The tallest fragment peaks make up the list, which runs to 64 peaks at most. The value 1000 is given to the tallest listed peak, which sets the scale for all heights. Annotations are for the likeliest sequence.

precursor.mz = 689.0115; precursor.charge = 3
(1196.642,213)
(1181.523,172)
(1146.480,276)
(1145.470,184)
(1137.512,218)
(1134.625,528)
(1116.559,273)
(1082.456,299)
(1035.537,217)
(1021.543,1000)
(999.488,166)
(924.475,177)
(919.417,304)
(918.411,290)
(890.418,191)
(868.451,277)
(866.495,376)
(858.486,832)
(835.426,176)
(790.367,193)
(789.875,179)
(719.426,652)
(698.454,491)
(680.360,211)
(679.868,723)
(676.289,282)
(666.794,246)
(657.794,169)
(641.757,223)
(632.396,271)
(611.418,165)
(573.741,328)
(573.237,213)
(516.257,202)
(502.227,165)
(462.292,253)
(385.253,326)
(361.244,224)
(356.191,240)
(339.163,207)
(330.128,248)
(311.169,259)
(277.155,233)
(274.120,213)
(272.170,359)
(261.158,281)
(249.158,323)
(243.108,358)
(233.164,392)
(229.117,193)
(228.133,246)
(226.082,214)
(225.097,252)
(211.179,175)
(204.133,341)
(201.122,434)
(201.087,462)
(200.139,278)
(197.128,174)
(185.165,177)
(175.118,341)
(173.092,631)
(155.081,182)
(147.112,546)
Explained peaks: 147.112 is y1 | 361.244 is y3 | 462.292 is y4 | 632.396 is y6 | 719.426 is y7 | 866.495 is y8 | 1196.642 is y12 | 868.451 is y17^2 | 201.087 is b2 | 330.128 is b3 | 1082.456 is b11-18 | 1181.523 is b12-18 | 173.092 is a2
Shortlist:
#1 AEEALSHMGSSVFSGITLTK	probable
Mods: none | Precursor error: -3.4 ppm | Share of listed intensity explained: 24% | Bonds covered: 9 of 19 | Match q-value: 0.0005 | Order not shown by the fragments: A1-E2, A4-M8, G9-V12, G15-I16, L18-T19

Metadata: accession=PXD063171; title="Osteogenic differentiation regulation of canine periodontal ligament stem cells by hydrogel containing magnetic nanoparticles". organism=Canis lupus lupus. The study tests whether an injectable silk fibroin hydrogel containing magnetic nanohydroxyapatite and/or osteogenic growth peptide promotes osteogenic differentiation of canine periodontal ligament stem cells. Proteomics of cells cultured with the different hydrogel formulations was used to identify the signalling pathways involved. Sample details: material: periodontal ligament stem cells. Protease for the digest: trypsin. Data were collected on Q Exactive.